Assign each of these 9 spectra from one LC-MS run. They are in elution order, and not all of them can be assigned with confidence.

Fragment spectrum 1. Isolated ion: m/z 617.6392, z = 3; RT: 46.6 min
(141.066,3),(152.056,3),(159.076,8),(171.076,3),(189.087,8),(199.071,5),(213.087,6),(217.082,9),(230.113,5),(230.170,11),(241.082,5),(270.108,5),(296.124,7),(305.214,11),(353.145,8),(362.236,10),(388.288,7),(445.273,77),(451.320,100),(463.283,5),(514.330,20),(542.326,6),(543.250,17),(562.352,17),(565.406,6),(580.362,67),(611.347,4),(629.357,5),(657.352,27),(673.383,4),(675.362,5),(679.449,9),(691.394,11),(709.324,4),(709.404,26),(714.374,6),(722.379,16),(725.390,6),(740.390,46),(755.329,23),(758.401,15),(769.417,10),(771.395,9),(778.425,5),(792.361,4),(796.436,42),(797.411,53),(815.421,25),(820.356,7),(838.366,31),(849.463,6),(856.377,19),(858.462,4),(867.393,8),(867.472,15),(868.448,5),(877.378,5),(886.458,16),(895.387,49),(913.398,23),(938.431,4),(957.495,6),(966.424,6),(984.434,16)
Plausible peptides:
1. (+304.21)-GT(+79.97)PDTGAASEEK(+304.21) (99%)
Matched peaks:
(141.066,3) = int. TG-H2O,(152.056,3) = ?,(159.076,8) = int. TG,(171.076,3) = ?,(189.087,8) = int. DT-CO,(199.071,5) = int. DT-H2O,(213.087,6) = int. PD,(217.082,9) = int. DT,(230.113,5) = int. TGA,(230.170,11) = ?,(241.082,5) = ?,(270.108,5) = ?,(296.124,7) = ?,(305.214,11) = tag ion,(353.145,8) = ?,(362.236,10) = b(1),(388.288,7) = ?,(445.273,77) = b(2)-H3PO4,(451.320,100) = y(1),(463.283,5) = ?,(514.330,20) = ?,(542.326,6) = b(3)-H3PO4,(543.250,17) = b(2),(562.352,17) = y(2)-H2O,(565.406,6) = ?,(580.362,67) = y(2),(611.347,4) = ?,(629.357,5) = ?,(657.352,27) = b(4)-H3PO4,(673.383,4) = ?,(675.362,5) = ?,(679.449,9) = ?,(691.394,11) = y(3)-H2O,(709.324,4) = ?,(709.404,26) = y(3),(714.374,6) = ?,(722.379,16) = ?,(725.390,6) = ?,(740.390,46) = ?,(755.329,23) = b(4),(758.401,15) = b(5)-H3PO4,(769.417,10) = ?,(771.395,9) = ?,(778.425,5) = y(4)-H2O,(792.361,4) = ?,(796.436,42) = y(4),(797.411,53) = ?,(815.421,25) = b(6)-H3PO4,(820.356,7) = ?,(838.366,31) = b(5)-H2O,(849.463,6) = y(5)-H2O,(856.377,19) = b(5),(858.462,4) = ?,(867.393,8) = ?,(867.472,15) = y(5),(868.448,5) = ?,(877.378,5) = ?,(886.458,16) = b(7)-H3PO4,(895.387,49) = b(6)-H2O,(913.398,23) = b(6),(938.431,4) = ?,(957.495,6) = b(8)-H3PO4,(966.424,6) = b(7)-H2O,(984.434,16) = b(7)

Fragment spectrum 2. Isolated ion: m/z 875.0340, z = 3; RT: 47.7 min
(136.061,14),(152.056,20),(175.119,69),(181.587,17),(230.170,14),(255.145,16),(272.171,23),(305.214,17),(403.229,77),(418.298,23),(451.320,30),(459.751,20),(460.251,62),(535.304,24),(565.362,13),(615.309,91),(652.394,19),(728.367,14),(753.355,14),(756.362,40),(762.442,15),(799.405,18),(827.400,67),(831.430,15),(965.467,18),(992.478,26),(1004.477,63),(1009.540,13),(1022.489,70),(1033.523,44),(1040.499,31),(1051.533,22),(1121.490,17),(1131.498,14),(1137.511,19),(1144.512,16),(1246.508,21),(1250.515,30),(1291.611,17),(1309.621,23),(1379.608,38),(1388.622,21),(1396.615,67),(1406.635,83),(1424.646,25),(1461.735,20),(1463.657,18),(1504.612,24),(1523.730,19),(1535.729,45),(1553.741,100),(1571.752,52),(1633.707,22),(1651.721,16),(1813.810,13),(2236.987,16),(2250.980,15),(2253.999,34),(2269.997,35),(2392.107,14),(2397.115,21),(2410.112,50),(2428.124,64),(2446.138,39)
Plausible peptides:
1. (+304.21)-TEARS(+79.97)SDEENGPPSS(+79.97)PDLDR (45%)
2. (+304.21)-TEARSS(+79.97)DEENGPPSS(+79.97)PDLDR (40%)
3. (+304.21)-TEARS(+79.97)SDEENGPPS(+79.97)SPDLDR (5%)
4. (+304.21)-TEARSS(+79.97)DEENGPPS(+79.97)SPDLDR (5%)
Localization is not certain.
Matched peaks (top candidate):
(136.061,14) = ?,(152.056,20) = ?,(175.119,69) = y(1),(181.587,17) = ?,(230.170,14) = ?,(255.145,16) = ?,(272.171,23) = ?,(305.214,17) = tag ion,(403.229,77) = y(3),(418.298,23) = ?,(451.320,30) = ?,(459.751,20) = b(6)-H3PO4++,(460.251,62) = ?,(535.304,24) = b(2),(565.362,13) = ?,(615.309,91) = y(5),(652.394,19) = ?,(728.367,14) = ?,(753.355,14) = ?,(756.362,40) = ?,(762.442,15) = b(4),(799.405,18) = ?,(827.400,67) = ?,(831.430,15) = ?,(965.467,18) = y(9)-H3PO4,(992.478,26) = ?,(1004.477,63) = ?,(1009.540,13) = ?,(1022.489,70) = y(10)-H3PO4,(1033.523,44) = b(7)-H3PO4,(1040.499,31) = ?,(1051.533,22) = ?,(1121.490,17) = ?,(1131.498,14) = b(7),(1137.511,19) = ?,(1144.512,16) = ?,(1246.508,21) = ?,(1250.515,30) = ?,(1291.611,17) = b(9)-H3PO4,(1309.621,23) = ?,(1379.608,38) = ?,(1388.622,21) = ?,(1396.615,67) = ?,(1406.635,83) = ?,(1424.646,25) = ?,(1461.735,20) = ?,(1463.657,18) = ?,(1504.612,24) = ?,(1523.730,19) = ?,(1535.729,45) = ?,(1553.741,100) = ?,(1571.752,52) = ?,(1633.707,22) = ?,(1651.721,16) = ?,(1813.810,13) = ?,(2236.987,16) = ?,(2250.980,15) = ?,(2253.999,34) = ?,(2269.997,35) = ?,(2392.107,14) = ?,(2397.115,21) = ?,(2410.112,50) = ?,(2428.124,64) = ?,(2446.138,39) = ?

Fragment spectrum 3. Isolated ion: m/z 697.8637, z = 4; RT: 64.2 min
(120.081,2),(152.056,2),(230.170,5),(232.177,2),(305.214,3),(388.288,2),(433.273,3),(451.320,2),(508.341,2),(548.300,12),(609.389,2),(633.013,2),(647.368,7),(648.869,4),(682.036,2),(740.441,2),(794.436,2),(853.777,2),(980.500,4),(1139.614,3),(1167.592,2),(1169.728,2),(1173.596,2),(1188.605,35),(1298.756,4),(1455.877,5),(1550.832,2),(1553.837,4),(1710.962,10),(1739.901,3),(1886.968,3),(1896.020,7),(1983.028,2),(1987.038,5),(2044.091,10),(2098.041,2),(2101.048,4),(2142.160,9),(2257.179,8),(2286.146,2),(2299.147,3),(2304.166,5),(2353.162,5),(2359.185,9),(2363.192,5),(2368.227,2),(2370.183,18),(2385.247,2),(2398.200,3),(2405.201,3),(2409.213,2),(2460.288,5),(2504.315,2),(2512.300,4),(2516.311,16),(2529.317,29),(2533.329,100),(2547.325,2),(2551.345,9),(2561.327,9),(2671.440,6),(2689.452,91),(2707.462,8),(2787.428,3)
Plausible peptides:
1. (+304.21)-QDVFGEGS(+79.97)EERK(+304.21)ETGK(+304.21) (90%)
Matched peaks:
(120.081,2) = immonium F,(152.056,2) = ?,(230.170,5) = ?,(232.177,2) = ?,(305.214,3) = tag ion,(388.288,2) = ?,(433.273,3) = b(1),(451.320,2) = y(1),(508.341,2) = y(2),(548.300,12) = b(2),(609.389,2) = y(3),(633.013,2) = ?,(647.368,7) = b(3),(648.869,4) = ?,(682.036,2) = ?,(740.441,2) = ?,(794.436,2) = b(4),(853.777,2) = ?,(980.500,4) = b(6),(1139.614,3) = ?,(1167.592,2) = ?,(1169.728,2) = ?,(1173.596,2) = ?,(1188.605,35) = ?,(1298.756,4) = ?,(1455.877,5) = y(7),(1550.832,2) = ?,(1553.837,4) = ?,(1710.962,10) = y(10)-H3PO4,(1739.901,3) = ?,(1886.968,3) = ?,(1896.020,7) = ?,(1983.028,2) = ?,(1987.038,5) = ?,(2044.091,10) = y(13)-H3PO4,(2098.041,2) = ?,(2101.048,4) = ?,(2142.160,9) = ?,(2257.179,8) = ?,(2286.146,2) = ?,(2299.147,3) = ?,(2304.166,5) = ?,(2353.162,5) = ?,(2359.185,9) = ?,(2363.192,5) = ?,(2368.227,2) = ?,(2370.183,18) = ?,(2385.247,2) = ?,(2398.200,3) = ?,(2405.201,3) = ?,(2409.213,2) = ?,(2460.288,5) = ?,(2504.315,2) = ?,(2512.300,4) = ?,(2516.311,16) = ?,(2529.317,29) = ?,(2533.329,100) = ?,(2547.325,2) = ?,(2551.345,9) = ?,(2561.327,9) = ?,(2671.440,6) = ?,(2689.452,91) = ?,(2707.462,8) = ?,(2787.428,3) = ?

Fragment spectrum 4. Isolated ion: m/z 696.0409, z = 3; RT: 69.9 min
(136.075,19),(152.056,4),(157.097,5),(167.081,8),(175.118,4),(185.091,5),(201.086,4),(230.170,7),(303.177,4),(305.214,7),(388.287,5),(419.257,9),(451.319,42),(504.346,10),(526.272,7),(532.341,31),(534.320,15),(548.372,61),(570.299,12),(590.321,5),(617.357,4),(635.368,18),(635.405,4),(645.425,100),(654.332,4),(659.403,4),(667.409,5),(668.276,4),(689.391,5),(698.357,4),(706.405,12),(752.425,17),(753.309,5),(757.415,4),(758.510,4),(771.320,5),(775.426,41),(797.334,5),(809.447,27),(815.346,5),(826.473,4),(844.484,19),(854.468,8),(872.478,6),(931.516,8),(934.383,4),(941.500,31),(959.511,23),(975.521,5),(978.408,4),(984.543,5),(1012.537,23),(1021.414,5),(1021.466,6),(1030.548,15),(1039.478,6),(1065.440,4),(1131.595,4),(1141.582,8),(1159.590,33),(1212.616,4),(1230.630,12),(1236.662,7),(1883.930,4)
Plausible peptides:
1. (+304.21)-TGATAS(+79.97)PSAEALPPK(+304.21) (98%)
Matched peaks:
(136.075,19) = ?,(152.056,4) = ?,(157.097,5) = int. PS-CO,(167.081,8) = int. PS-H2O,(175.118,4) = ?,(185.091,5) = int. PS,(201.086,4) = int. AE,(230.170,7) = ?,(303.177,4) = ?,(305.214,7) = tag ion,(388.287,5) = ?,(419.257,9) = ?,(451.319,42) = y(1),(504.346,10) = ?,(526.272,7) = ?,(532.341,31) = ?,(534.320,15) = b(3),(548.372,61) = y(2),(570.299,12) = ?,(590.321,5) = ?,(617.357,4) = b(4)-H2O,(635.368,18) = b(4),(635.405,4) = ?,(645.425,100) = y(3),(654.332,4) = ?,(659.403,4) = ?,(667.409,5) = ?,(668.276,4) = ?,(689.391,5) = ?,(698.357,4) = ?,(706.405,12) = b(5),(752.425,17) = ?,(753.309,5) = ?,(757.415,4) = ?,(758.510,4) = y(4),(771.320,5) = ?,(775.426,41) = b(6)-H3PO4,(797.334,5) = ?,(809.447,27) = ?,(815.346,5) = ?,(826.473,4) = ?,(844.484,19) = ?,(854.468,8) = ?,(872.478,6) = b(7)-H3PO4,(931.516,8) = ?,(934.383,4) = ?,(941.500,31) = ?,(959.511,23) = b(8)-H3PO4,(975.521,5) = ?,(978.408,4) = ?,(984.543,5) = ?,(1012.537,23) = ?,(1021.414,5) = ?,(1021.466,6) = ?,(1030.548,15) = b(9)-H3PO4,(1039.478,6) = b(8)-H2O,(1065.440,4) = ?,(1131.595,4) = ?,(1141.582,8) = ?,(1159.590,33) = b(10)-H3PO4,(1212.616,4) = ?,(1230.630,12) = b(11)-H3PO4,(1236.662,7) = ?,(1883.930,4) = ?

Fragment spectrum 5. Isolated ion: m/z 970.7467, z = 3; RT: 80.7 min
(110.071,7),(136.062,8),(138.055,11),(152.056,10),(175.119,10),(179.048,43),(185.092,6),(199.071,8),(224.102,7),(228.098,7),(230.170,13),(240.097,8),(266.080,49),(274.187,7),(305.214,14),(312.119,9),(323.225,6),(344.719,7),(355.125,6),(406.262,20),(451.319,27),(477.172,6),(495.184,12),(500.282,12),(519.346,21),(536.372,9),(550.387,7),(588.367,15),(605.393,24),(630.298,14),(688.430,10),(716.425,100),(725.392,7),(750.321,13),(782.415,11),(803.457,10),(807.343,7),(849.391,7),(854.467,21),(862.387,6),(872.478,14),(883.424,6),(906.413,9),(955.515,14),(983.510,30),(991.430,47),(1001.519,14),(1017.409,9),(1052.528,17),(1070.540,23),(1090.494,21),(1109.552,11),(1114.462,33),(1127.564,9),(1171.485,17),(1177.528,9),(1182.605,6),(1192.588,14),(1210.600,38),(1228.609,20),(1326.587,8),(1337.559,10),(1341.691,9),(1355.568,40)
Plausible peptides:
1. (+304.21)-TLS(+79.97)QSS(+79.97)ESGTLPSGPPGHTMEVSC(+57.02) (40%)
2. (+304.21)-TLS(+79.97)QSSES(+79.97)GTLPSGPPGHTMEVSC(+57.02) (25%)
3. (+304.21)-TLS(+79.97)QSSESGT(+79.97)LPSGPPGHTMEVSC(+57.02) (15%)
Localization is not certain.
Matched peaks (top candidate):
(110.071,7) = immonium H,(136.062,8) = ?,(138.055,11) = ?,(152.056,10) = ?,(175.119,10) = ?,(179.048,43) = y(1),(185.092,6) = ?,(199.071,8) = ?,(224.102,7) = ?,(228.098,7) = ?,(230.170,13) = ?,(240.097,8) = ?,(266.080,49) = y(2),(274.187,7) = ?,(305.214,14) = tag ion,(312.119,9) = ?,(323.225,6) = ?,(344.719,7) = ?,(355.125,6) = ?,(406.262,20) = b(1),(451.319,27) = ?,(477.172,6) = ?,(495.184,12) = ?,(500.282,12) = ?,(519.346,21) = b(2),(536.372,9) = ?,(550.387,7) = ?,(588.367,15) = b(3)-H3PO4,(605.393,24) = ?,(630.298,14) = ?,(688.430,10) = ?,(716.425,100) = b(4)-H3PO4,(725.392,7) = ?,(750.321,13) = ?,(782.415,11) = ?,(803.457,10) = b(5)-H3PO4,(807.343,7) = ?,(849.391,7) = ?,(854.467,21) = ?,(862.387,6) = ?,(872.478,14) = ?,(883.424,6) = b(5)-H2O,(906.413,9) = ?,(955.515,14) = ?,(983.510,30) = ?,(991.430,47) = ?,(1001.519,14) = ?,(1017.409,9) = y(9),(1052.528,17) = ?,(1070.540,23) = ?,(1090.494,21) = ?,(1109.552,11) = ?,(1114.462,33) = y(10),(1127.564,9) = ?,(1171.485,17) = y(11),(1177.528,9) = ?,(1182.605,6) = ?,(1192.588,14) = ?,(1210.600,38) = ?,(1228.609,20) = ?,(1326.587,8) = ?,(1337.559,10) = y(13)-H2O,(1341.691,9) = ?,(1355.568,40) = y(13)

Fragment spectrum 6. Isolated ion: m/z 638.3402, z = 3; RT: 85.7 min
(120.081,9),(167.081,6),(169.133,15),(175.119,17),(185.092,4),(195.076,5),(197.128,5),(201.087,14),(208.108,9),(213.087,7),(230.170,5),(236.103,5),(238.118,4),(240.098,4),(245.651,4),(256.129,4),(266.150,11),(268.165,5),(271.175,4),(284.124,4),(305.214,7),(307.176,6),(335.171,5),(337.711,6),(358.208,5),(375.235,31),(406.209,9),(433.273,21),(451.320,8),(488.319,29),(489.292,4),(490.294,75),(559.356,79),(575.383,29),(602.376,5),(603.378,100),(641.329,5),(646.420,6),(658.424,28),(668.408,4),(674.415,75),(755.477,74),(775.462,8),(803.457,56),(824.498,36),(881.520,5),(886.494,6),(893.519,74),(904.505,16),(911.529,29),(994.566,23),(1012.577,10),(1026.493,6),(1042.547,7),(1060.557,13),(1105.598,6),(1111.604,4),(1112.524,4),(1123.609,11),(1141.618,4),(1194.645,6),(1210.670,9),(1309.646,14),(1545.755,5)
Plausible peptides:
1. (+304.21)-QGLAETSS(+79.97)PVAISLR (98%)
Matched peaks:
(120.081,9) = ?,(167.081,6) = ?,(169.133,15) = int. PV-CO,(175.119,17) = y(1),(185.092,4) = ?,(195.076,5) = ?,(197.128,5) = int. PV,(201.087,14) = int. AE,(208.108,9) = ?,(213.087,7) = ?,(230.170,5) = ?,(236.103,5) = ?,(238.118,4) = ?,(240.098,4) = ?,(245.651,4) = ?,(256.129,4) = ?,(266.150,11) = ?,(268.165,5) = int. PVA,(271.175,4) = y(2)-NH3,(284.124,4) = ?,(305.214,7) = tag ion,(307.176,6) = ?,(335.171,5) = ?,(337.711,6) = ?,(358.208,5) = y(3)-NH3,(375.235,31) = y(3),(406.209,9) = ?,(433.273,21) = b(1),(451.320,8) = ?,(488.319,29) = y(4),(489.292,4) = ?,(490.294,75) = b(2),(559.356,79) = y(5),(575.383,29) = a(3),(602.376,5) = ?,(603.378,100) = b(3),(641.329,5) = ?,(646.420,6) = a(4),(658.424,28) = y(6),(668.408,4) = ?,(674.415,75) = b(4),(755.477,74) = y(7),(775.462,8) = a(5),(803.457,56) = b(5),(824.498,36) = y(8)-H3PO4,(881.520,5) = ?,(886.494,6) = b(6)-H2O,(893.519,74) = ?,(904.505,16) = b(6),(911.529,29) = y(9)-H3PO4,(994.566,23) = ?,(1012.577,10) = y(10)-H3PO4,(1026.493,6) = ?,(1042.547,7) = ?,(1060.557,13) = b(8)-H3PO4,(1105.598,6) = ?,(1111.604,4) = ?,(1112.524,4) = ?,(1123.609,11) = ?,(1141.618,4) = y(11)-H3PO4,(1194.645,6) = ?,(1210.670,9) = ?,(1309.646,14) = ?,(1545.755,5) = ?

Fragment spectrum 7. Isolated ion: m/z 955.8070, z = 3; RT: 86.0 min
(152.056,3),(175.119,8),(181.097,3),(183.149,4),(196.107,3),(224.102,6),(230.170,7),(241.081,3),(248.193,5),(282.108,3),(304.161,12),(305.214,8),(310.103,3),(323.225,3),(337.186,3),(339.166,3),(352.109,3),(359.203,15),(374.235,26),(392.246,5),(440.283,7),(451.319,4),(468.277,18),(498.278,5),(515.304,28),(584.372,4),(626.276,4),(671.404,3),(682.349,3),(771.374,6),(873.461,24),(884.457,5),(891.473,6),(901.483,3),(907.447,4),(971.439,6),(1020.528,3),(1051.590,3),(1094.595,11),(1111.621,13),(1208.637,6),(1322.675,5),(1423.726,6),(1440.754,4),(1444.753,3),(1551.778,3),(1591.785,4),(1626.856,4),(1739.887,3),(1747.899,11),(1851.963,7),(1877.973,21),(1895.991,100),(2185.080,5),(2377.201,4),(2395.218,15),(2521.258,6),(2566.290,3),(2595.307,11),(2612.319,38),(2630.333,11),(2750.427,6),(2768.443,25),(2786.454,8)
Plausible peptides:
1. (+304.21)-YPSGS(+79.97)EIPVVEDEEK(+304.21)VDER (60%)
2. (+304.21)-YPS(+79.97)GSEIPVVEDEEK(+304.21)VDER (30%)
Localization is not certain.
Matched peaks (top candidate):
(152.056,3) = ?,(175.119,8) = y(1),(181.097,3) = ?,(183.149,4) = ?,(196.107,3) = ?,(224.102,6) = ?,(230.170,7) = ?,(241.081,3) = ?,(248.193,5) = ?,(282.108,3) = ?,(304.161,12) = y(2),(305.214,8) = tag ion,(310.103,3) = ?,(323.225,3) = ?,(337.186,3) = ?,(339.166,3) = ?,(352.109,3) = ?,(359.203,15) = ?,(374.235,26) = ?,(392.246,5) = ?,(440.283,7) = a(1),(451.319,4) = ?,(468.277,18) = b(1),(498.278,5) = ?,(515.304,28) = ?,(584.372,4) = ?,(626.276,4) = ?,(671.404,3) = ?,(682.349,3) = ?,(771.374,6) = ?,(873.461,24) = ?,(884.457,5) = ?,(891.473,6) = ?,(901.483,3) = ?,(907.447,4) = b(6)-H3PO4,(971.439,6) = ?,(1020.528,3) = b(7)-H3PO4,(1051.590,3) = ?,(1094.595,11) = ?,(1111.621,13) = ?,(1208.637,6) = y(7),(1322.675,5) = ?,(1423.726,6) = ?,(1440.754,4) = ?,(1444.753,3) = b(11)-H3PO4,(1551.778,3) = y(10),(1591.785,4) = ?,(1626.856,4) = ?,(1739.887,3) = ?,(1747.899,11) = y(12),(1851.963,7) = ?,(1877.973,21) = ?,(1895.991,100) = ?,(2185.080,5) = ?,(2377.201,4) = ?,(2395.218,15) = ?,(2521.258,6) = ?,(2566.290,3) = ?,(2595.307,11) = ?,(2612.319,38) = ?,(2630.333,11) = ?,(2750.427,6) = ?,(2768.443,25) = ?,(2786.454,8) = ?

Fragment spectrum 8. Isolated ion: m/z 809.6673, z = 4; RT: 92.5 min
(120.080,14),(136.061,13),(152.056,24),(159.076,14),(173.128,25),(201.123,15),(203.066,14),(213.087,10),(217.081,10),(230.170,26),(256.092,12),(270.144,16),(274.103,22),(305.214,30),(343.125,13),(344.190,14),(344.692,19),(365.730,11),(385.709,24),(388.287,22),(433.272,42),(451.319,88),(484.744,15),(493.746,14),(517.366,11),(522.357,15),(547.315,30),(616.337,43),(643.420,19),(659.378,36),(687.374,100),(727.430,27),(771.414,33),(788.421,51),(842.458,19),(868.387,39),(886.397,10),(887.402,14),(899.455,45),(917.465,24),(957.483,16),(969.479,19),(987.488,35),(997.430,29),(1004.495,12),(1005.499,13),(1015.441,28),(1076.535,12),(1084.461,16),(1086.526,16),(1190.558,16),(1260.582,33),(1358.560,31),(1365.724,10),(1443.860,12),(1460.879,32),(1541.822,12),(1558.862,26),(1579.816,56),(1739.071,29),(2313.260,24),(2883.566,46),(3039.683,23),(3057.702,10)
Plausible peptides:
1. (+304.21)-RLS(+79.97)SAS(+79.97)TGK(+304.21)PPLSVEDDFEK(+304.21) (45%)
2. (+304.21)-RLSS(+79.97)AS(+79.97)TGK(+304.21)PPLSVEDDFEK(+304.21) (35%)
3. (+304.21)-RLS(+79.97)SAST(+79.97)GK(+304.21)PPLSVEDDFEK(+304.21) (10%)
4. (+304.21)-RLSS(+79.97)AST(+79.97)GK(+304.21)PPLSVEDDFEK(+304.21) (5%)
Localization is not certain.
Matched peaks (top candidate):
(120.080,14) = immonium F,(136.061,13) = ?,(152.056,24) = ?,(159.076,14) = ?,(173.128,25) = ?,(201.123,15) = ?,(203.066,14) = ?,(213.087,10) = ?,(217.081,10) = ?,(230.170,26) = ?,(256.092,12) = ?,(270.144,16) = ?,(274.103,22) = ?,(305.214,30) = tag ion,(343.125,13) = ?,(344.190,14) = ?,(344.692,19) = ?,(365.730,11) = b(4)-H3PO4++,(385.709,24) = ?,(388.287,22) = ?,(433.272,42) = ?,(451.319,88) = y(1),(484.744,15) = b(6)-H3PO4++,(493.746,14) = ?,(517.366,11) = ?,(522.357,15) = ?,(547.315,30) = ?,(616.337,43) = ?,(643.420,19) = b(3)-H3PO4,(659.378,36) = ?,(687.374,100) = ?,(727.430,27) = y(3),(771.414,33) = ?,(788.421,51) = ?,(842.458,19) = y(4),(868.387,39) = ?,(886.397,10) = ?,(887.402,14) = ?,(899.455,45) = ?,(917.465,24) = b(11)-NH3++,(957.483,16) = y(5),(969.479,19) = ?,(987.488,35) = ?,(997.430,29) = ?,(1004.495,12) = ?,(1005.499,13) = ?,(1015.441,28) = ?,(1076.535,12) = ?,(1084.461,16) = ?,(1086.526,16) = y(6),(1190.558,16) = ?,(1260.582,33) = ?,(1358.560,31) = ?,(1365.724,10) = ?,(1443.860,12) = ?,(1460.879,32) = ?,(1541.822,12) = ?,(1558.862,26) = b(9)-H3PO4,(1579.816,56) = y(11),(1739.071,29) = ?,(2313.260,24) = ?,(2883.566,46) = ?,(3039.683,23) = ?,(3057.702,10) = ?

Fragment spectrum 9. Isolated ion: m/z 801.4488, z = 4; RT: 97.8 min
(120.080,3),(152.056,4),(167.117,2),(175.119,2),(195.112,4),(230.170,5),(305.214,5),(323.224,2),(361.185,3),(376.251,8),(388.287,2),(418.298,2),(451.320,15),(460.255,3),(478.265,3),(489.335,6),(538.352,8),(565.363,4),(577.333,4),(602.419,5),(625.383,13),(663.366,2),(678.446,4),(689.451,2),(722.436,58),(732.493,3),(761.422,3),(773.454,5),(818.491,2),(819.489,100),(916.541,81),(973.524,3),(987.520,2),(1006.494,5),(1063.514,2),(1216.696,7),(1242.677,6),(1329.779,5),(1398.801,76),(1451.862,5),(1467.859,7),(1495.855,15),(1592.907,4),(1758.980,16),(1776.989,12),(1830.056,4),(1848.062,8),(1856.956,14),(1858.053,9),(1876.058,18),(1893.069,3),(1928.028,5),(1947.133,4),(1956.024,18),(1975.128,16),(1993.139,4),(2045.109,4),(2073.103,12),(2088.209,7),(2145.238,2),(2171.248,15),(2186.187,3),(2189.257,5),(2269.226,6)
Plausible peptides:
1. (+304.21)-AILSEQNRIS(+79.97)PPPSVVLTPPPSSK(+304.21) (98%)
Matched peaks:
(120.080,3) = ?,(152.056,4) = ?,(167.117,2) = int. PP-CO,(175.119,2) = ?,(195.112,4) = int. PP,(230.170,5) = ?,(305.214,5) = tag ion,(323.224,2) = ?,(361.185,3) = ?,(376.251,8) = b(1),(388.287,2) = ?,(418.298,2) = ?,(451.320,15) = y(1),(460.255,3) = ?,(478.265,3) = int. PPPSV,(489.335,6) = b(2),(538.352,8) = y(2),(565.363,4) = ?,(577.333,4) = int. PPPSVV,(602.419,5) = b(3),(625.383,13) = y(3),(663.366,2) = ?,(678.446,4) = ?,(689.451,2) = b(4),(722.436,58) = y(4),(732.493,3) = ?,(761.422,3) = ?,(773.454,5) = ?,(818.491,2) = b(5),(819.489,100) = y(5),(916.541,81) = y(6),(973.524,3) = ?,(987.520,2) = b(15)++,(1006.494,5) = ?,(1063.514,2) = ?,(1216.696,7) = b(8),(1242.677,6) = ?,(1329.779,5) = b(9),(1398.801,76) = b(10)-H3PO4,(1451.862,5) = ?,(1467.859,7) = ?,(1495.855,15) = b(11)-H3PO4,(1592.907,4) = b(12)-H3PO4,(1758.980,16) = ?,(1776.989,12) = b(14)-H3PO4,(1830.056,4) = ?,(1848.062,8) = ?,(1856.956,14) = b(14)-H2O,(1858.053,9) = ?,(1876.058,18) = b(15)-H3PO4,(1893.069,3) = ?,(1928.028,5) = ?,(1947.133,4) = ?,(1956.024,18) = b(15)-H2O,(1975.128,16) = b(16)-H3PO4,(1993.139,4) = ?,(2045.109,4) = a(16),(2073.103,12) = b(16),(2088.209,7) = b(17)-H3PO4,(2145.238,2) = ?,(2171.248,15) = ?,(2186.187,3) = b(17),(2189.257,5) = b(18)-H3PO4,(2269.226,6) = b(18)-H2O

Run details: The sample was prepared from Mus musculus. Sample details: material: chondrocytes; extract: phosphopeptide enriched (Fe-NTA); fraction: 07. The protease here was trypsin. Spectra were acquired on Orbitrap Fusion Lumos.